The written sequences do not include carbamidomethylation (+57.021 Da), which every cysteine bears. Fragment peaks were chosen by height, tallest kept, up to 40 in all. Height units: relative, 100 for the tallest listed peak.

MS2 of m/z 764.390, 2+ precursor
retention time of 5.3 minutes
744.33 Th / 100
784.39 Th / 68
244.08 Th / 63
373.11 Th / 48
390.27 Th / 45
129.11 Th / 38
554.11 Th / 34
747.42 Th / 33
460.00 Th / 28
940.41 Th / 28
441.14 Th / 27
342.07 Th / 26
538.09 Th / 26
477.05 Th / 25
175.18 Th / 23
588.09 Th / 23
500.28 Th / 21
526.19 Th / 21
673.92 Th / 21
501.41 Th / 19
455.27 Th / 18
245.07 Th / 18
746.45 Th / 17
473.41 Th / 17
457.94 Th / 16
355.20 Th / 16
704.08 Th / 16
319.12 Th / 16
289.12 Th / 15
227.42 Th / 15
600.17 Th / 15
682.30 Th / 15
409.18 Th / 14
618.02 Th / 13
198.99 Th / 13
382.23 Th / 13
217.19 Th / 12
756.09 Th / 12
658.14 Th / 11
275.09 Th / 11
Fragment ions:
244.08: y2 +PK
500.28: y4 +QQ
744.33: y6 +PF
373.11: y6++
940.41: y8 +PV
289.12: b2 +KC
460.00: b4 +NG
588.09: b5 +Q
784.39: b7 +PV
129.11: y1-H2O
355.20: y3-NH3
Call: KCNGQPVPFQQPK
How sure: confident, 99%
Modified residues: only the fixed ones | Chemical formula: C67H106N20O19S | Theoretical neutral mass: 1526.7664 Da | Intensity explained: 44% | Bonds covered: 6 of 12 | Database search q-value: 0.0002 | Order not shown by the fragments: K1-C2, N3-G4, P6-V7, P8-F9, P12-K13

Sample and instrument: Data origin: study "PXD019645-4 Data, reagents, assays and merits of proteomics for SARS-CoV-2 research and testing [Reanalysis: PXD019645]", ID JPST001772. Cell lysates digested, fractionated, analysed by LC-MS/MS on an Orbitrap Fusion Lumos. Digestion: trypsin. Spectra from Orbitrap Fusion Lumos. Fragment masses are of low resolution, good to about 0.5 m/z.